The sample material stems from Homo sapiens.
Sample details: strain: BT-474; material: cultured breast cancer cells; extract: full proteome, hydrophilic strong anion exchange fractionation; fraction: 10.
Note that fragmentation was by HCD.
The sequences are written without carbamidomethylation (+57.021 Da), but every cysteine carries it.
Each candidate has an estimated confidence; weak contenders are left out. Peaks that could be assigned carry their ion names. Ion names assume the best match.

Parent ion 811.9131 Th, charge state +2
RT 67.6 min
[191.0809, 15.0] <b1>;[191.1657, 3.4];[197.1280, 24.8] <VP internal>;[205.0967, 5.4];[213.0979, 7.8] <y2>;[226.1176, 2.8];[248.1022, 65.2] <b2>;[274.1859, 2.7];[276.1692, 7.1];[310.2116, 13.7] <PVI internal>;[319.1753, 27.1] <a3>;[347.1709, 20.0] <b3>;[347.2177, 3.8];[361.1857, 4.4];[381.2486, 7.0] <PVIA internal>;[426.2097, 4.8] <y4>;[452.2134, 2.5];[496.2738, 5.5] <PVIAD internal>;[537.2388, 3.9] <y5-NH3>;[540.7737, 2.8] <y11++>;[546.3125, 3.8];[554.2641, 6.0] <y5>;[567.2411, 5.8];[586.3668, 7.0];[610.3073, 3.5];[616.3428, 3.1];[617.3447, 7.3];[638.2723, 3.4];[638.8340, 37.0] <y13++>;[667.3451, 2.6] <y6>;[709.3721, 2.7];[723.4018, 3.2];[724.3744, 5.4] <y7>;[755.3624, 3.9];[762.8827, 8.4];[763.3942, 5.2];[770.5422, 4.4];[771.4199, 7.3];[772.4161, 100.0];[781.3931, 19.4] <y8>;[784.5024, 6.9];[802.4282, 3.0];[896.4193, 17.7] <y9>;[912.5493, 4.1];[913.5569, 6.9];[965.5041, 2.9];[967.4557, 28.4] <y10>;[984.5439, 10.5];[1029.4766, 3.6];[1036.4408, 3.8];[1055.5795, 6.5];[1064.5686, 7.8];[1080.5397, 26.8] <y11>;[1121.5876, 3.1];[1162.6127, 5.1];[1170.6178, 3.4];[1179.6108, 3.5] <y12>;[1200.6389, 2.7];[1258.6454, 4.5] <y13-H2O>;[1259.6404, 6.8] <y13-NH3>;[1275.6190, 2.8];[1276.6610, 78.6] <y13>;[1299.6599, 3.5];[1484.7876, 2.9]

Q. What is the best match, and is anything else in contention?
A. (carb)-FGVPVIADGGIQNVGH (near certain)

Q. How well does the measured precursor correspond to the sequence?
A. Expected m/z 811.9179; deviation -5.9 ppm.